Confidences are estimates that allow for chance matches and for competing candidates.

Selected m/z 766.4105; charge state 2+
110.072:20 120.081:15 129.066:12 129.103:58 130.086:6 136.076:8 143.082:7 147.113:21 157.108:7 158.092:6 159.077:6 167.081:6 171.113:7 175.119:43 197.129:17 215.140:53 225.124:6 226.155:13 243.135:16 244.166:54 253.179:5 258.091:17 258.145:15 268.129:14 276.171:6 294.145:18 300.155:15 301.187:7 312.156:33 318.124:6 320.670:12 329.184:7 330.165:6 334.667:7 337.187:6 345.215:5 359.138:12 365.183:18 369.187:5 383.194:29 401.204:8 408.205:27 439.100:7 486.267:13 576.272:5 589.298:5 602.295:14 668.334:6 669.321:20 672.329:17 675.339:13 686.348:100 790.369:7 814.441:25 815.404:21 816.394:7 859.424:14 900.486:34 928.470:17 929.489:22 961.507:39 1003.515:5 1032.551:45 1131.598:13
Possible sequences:
  EISAVAFKPSSNGPK [0.99]
PTMs: none | Mass error: +1.5 ppm | Intensity explained: 55% | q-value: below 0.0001 | Source protein: Chaperone dnaK (NCU09485, Q7SBZ8) | Position in protein: 63-77 | Neutral mass: 1530.806 Da
Peak assignments: y(7)+ = 686.348; y(1)-H2O+ = 129.103; y(2)+ = 244.166; a(2)+ = 215.140; y(10)+ = 1032.551; y(9)+ = 961.507; b(3)-H2O+ = 312.156; b(4)-H2O+ = 383.194; y(8)+ = 814.441; y(1)+ = 147.113; y(7)-NH3+ = 669.321; b(2)+ = 243.135; int. SAV = 258.145; Imm-F = 120.081; y(2)-H2O+ = 226.155; b(4)+ = 401.204; y(3)+ = 301.187; int. AV = 171.113; int. SAVA = 329.184; y(7)-H2O++ = 334.667; y(7)-H2O+ = 668.334; b(3)+ = 330.165; y(1)-NH3+ = 130.086; b(2)-H2O+ = 225.124; int. SA = 159.077; int. FK = 276.171; y(6)+ = 589.298

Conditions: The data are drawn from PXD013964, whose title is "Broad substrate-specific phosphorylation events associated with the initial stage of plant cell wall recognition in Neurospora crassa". Sample source (organism): Neurospora crassa. Conditions of this sample: strain: FGSC 2489; genotype: wild type; medium: Vogel's salts, pre-grown on 2% sucrose; treatment: D-galacturonic acid + L-rhamnose; dose: 1 mM each; time: 2 minute. Protein cleavage by trypsin. The peptides were measured on Q Exactive.